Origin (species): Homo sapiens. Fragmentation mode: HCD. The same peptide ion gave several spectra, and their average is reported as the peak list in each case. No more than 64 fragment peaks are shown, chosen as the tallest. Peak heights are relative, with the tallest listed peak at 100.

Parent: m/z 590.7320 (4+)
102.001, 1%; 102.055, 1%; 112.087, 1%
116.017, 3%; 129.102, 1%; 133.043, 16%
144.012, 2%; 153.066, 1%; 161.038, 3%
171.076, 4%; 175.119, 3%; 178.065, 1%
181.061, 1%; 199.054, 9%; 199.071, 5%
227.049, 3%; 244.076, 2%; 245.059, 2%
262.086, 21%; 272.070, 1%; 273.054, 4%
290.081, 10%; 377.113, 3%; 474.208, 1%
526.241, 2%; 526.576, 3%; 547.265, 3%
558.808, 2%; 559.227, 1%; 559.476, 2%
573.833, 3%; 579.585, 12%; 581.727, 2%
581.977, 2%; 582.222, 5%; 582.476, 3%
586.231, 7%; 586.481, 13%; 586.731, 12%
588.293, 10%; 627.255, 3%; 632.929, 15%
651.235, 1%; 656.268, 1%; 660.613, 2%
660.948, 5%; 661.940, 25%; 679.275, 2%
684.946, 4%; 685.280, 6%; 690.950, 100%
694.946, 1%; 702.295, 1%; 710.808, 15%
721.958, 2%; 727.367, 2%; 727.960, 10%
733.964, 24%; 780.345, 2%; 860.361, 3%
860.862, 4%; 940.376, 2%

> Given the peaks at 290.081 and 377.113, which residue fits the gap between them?
Observed 87.032, residue mass 87.032, matched to serine (S).

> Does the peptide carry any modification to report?
Yep: carbamidomethylation on C1, carbamidomethylation on C5, carbamidomethylation on C6, carbamidomethylation on C9, carbamidomethylation on C10, carbamidomethylation on C11 and carbamidomethylation on C16.

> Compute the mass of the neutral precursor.
Take the m/z, subtract 1.00728, multiply what remains by 4, and you get 2358.899 Da.

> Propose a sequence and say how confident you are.
1. C(+57.02)ESSC(+57.02)C(+57.02)RPC(+57.02)C(+57.02)C(+57.02)VRPVC(+57.02)GR (99%)

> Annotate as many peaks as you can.
y16(3+) (690.95), y15(3+) (661.94), y17(3+) (733.96), a2 (262.09), a1 (133.04), y11(2+) (710.81), y14(3+) (632.93), precursor-NH3(4+) (586.48), precursor-NH3(4+)+i (586.73), y13(3+) (579.59), b2 (290.08), y5 (588.29), precursor-H2O(4+) (586.23), y13-NH3(2+)+i (860.86), y12(3+)+i (526.58), b3 (377.11), y13-NH3(2+) (860.36), y1 (175.12), y14-NH3(2+) (940.38), y12(3+) (526.24), y12-NH3(2+) (780.35), y6-NH3 (727.37), y11(3+) (474.21), b2-H2O (272.07), Imm-E (102.06), Imm-R-NH3 (112.09), y11-NH3(2+) (702.30)

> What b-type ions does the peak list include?
b2 and b3.

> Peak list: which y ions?
y1, y5, y11, y12, y13, y14, y15, y16 and y17.

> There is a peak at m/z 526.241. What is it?
The peak at m/z 526.241 is the ion y12(3+), which here means the last 12 residues (RPCCCVRPVCGR), charge 3+.

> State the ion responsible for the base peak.
m/z 690.950: y16(3+), the last 16 residues (SSCCRPCCCVRPVCGR), charge 3+.